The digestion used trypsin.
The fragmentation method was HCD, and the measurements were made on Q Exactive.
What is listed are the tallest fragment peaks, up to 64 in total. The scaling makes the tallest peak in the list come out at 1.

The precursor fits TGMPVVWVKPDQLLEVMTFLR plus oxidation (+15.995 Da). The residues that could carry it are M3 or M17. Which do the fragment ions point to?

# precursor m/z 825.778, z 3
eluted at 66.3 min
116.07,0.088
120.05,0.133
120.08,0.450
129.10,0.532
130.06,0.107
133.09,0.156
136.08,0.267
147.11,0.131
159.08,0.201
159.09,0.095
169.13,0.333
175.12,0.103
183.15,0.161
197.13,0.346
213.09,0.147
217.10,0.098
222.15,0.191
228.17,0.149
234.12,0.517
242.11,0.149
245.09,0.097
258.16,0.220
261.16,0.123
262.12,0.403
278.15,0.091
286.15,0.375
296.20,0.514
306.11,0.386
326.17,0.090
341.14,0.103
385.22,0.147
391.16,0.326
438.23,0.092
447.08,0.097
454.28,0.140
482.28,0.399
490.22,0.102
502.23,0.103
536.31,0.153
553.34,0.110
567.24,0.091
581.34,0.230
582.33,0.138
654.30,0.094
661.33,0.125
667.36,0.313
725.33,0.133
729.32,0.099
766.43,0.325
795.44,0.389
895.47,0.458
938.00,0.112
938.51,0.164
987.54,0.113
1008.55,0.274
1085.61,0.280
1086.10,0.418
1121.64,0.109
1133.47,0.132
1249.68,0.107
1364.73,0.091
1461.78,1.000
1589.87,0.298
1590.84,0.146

Ion evidence (y13++ at 795.44, y7 at 895.47 and y12 at 1461.78) fits M3, not M17. TGM(+15.99)PVVWVKPDQLLEVMTFLR, with M3 as the site.

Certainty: 99%
Assignments: immonium F at 120.08; b2 at 159.08; immonium W at 159.09; y1 at 175.12; b3-CH4SO at 242.11; internal PVV at 296.20; b3 at 306.11; internal PDQ at 341.14; internal VVW at 385.22; internal PVVW at 482.28; b5 at 502.23; y4 at 536.31; internal PVVWV at 581.34; y5 at 667.36; y6 at 766.43; y13++ at 795.44; y7 at 895.47; y15++ at 938.00; y15++ 13C at 938.51; y16++ at 987.54; y8 at 1008.55; y18++ at 1085.61; y18++ 13C at 1086.10; y9 at 1121.64; y10 at 1249.68; y11 at 1364.73; y12 at 1461.78; y13 at 1589.87